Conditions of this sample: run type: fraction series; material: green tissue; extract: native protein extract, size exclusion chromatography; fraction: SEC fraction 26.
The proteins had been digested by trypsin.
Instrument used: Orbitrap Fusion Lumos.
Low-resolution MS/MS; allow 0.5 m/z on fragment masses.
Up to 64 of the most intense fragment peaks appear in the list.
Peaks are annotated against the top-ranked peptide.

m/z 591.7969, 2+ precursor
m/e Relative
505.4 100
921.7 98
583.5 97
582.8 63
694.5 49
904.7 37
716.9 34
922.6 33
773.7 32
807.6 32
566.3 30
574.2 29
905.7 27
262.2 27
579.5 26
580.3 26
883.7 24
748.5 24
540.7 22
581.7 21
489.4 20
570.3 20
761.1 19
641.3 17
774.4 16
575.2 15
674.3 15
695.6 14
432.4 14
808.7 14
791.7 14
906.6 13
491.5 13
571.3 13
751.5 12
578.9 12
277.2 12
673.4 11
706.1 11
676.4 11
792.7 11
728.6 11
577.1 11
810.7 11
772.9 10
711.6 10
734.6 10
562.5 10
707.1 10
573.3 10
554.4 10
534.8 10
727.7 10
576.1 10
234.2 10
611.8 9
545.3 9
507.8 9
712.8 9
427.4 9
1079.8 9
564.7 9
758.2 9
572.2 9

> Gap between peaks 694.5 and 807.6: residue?
A residue mass of 113.1, that of leucine or isoleucine (L/I), matches the observed gap of 113.1.

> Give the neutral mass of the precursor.
1181.579 Da, where the mass equals 2 times (m/z − 1.00728).

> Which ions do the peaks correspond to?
[(262.2, "b2 or y2"), (432.4, "y4"), (489.4, "b4"), (562.5, "y5-NH3"), (579.5, "y5"), (582.8, "precursor-H2O 2+"), (694.5, "y6"), (695.6, "y6 13C"), (751.5, "b6"), (807.6, "y7"), (808.7, "y7 13C"), (921.7, "y8"), (922.6, "y8 13C")]

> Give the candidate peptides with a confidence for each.
NFNLDFAVSR, probability 0.99

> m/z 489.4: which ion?
For m/z 489.4, the assignment is b4: the first 4 residues (NFNL), charge 1+.

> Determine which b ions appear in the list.
b4 and b6.

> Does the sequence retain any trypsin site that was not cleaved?
None were missed.